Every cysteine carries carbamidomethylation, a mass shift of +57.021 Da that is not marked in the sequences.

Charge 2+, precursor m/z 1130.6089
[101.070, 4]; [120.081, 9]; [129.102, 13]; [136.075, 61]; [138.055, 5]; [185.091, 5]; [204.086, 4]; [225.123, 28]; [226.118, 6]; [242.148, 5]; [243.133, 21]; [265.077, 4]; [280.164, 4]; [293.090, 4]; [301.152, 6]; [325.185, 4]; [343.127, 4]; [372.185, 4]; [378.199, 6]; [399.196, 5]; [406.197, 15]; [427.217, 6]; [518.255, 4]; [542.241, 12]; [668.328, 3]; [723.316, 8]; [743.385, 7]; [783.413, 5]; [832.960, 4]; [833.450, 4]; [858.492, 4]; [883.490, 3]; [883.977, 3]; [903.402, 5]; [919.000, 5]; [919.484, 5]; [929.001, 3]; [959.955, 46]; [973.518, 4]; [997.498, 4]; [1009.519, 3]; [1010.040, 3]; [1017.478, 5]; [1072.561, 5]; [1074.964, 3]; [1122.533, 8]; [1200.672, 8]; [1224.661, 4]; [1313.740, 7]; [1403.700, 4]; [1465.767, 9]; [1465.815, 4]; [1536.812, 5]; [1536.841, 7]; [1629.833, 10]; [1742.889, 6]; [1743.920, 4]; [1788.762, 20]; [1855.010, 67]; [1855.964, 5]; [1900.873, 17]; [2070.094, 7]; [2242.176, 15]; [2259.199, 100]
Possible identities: {"[+42.0106]-SLYPSLEDLKVDKVIQAQTA": "highly likely"}
Mods: acetylation on the N-terminus
Intensity explained: 41%
Species: Mus musculus
Precursor neutral mass: 2259.203 Da
Order not shown by the fragments: S1-L2, P4-L9, K10-V11, K13-V14, Q16-Q18, T19-A20
Fragment annotation:
Q immonium: 101.070
Y immonium: 136.075
b2-H2O: 225.123
b2: 243.133
y3-H2O: 301.152
y4-H2O: 372.185
a3: 378.199
b3: 406.197
internal PSLE: 427.217
y5: 518.255
internal PSLED: 542.241
y8: 858.492
y17-H2O++: 919.000
y17-NH3++: 919.484
y9: 973.518
y18++: 1009.519
y11: 1200.672
b14: 1629.833
y17: 1855.010
b18: 2070.094

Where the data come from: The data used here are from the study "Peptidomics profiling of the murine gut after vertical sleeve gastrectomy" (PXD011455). Species of origin: Mus musculus. The sample: extract: 80% acetonitrile supernatant, HLB solid phase extraction, reduced and alkylated peptides. The workflow contained no protease digestion step. Instrument used: Q Exactive.